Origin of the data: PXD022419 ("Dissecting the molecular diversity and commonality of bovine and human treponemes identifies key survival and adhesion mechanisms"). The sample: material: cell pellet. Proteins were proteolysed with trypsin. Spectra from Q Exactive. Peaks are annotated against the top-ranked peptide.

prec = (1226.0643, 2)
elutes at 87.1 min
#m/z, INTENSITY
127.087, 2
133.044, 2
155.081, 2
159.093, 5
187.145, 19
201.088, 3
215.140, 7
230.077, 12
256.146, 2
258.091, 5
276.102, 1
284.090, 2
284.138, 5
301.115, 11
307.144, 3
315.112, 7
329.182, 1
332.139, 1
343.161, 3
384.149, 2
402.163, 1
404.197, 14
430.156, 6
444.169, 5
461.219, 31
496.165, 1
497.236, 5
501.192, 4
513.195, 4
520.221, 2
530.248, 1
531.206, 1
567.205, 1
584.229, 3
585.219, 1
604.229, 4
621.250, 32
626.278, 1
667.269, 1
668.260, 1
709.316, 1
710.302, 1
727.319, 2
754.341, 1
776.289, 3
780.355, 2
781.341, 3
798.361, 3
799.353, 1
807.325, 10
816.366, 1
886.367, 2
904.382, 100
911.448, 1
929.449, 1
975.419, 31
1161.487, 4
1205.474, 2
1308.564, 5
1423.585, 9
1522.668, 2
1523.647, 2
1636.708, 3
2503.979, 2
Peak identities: 307.14 -> y2 | 404.20 -> y3 | 461.22 -> y4 | 621.25 -> y5 | 807.33 -> y6 | 904.38 -> y7 | 975.42 -> y8 | 1161.49 -> y9 | 1308.56 -> y10 | 1423.59 -> y11 | 1522.67 -> y12 | 215.14 -> b2 | 329.18 -> b3 | 816.37 -> b8 | 929.45 -> b9 | 604.23 -> y5-NH3 | 497.24 -> b5-H2O | 626.28 -> b6-H2O | 727.32 -> b7-H2O | 798.36 -> b8-H2O | 799.35 -> b8-NH3 | 911.45 -> b9-H2O | 187.15 -> a2 | 127.09 -> internal GP-CO | 155.08 -> internal GP | 201.09 -> internal AE | 230.08 -> internal ND | 256.15 -> internal PW-CO | 258.09 -> internal PC(cam) | 284.14 -> internal PW | 301.12 -> internal NDA | 315.11 -> internal C(cam)GP | 343.16 -> internal IND | 430.16 -> internal NDAE | 444.17 -> internal PWC(cam) | 501.19 -> internal PWC(cam)G | 520.22 -> internal DFWA | 133.04 -> immonium C(cam) | 159.09 -> immonium W
Assignment: TINDAETALVDFWAPWC(cam)GPC(cam)K
Conf.: 0.99
Modified residues: carbamidomethylation on C17 and carbamidomethylation on C20
Molecular formula: C110H159N27O33S2
Error: +4.3 ppm
Share of listed intensity explained: 89%
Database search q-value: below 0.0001
Protein: Thioredoxin (HMPREF9195_01176, A0AA87NT29)
Protein positions: 14-34
Residues whose order the peaks leave open: T1-I2, D4-A8, C20-K21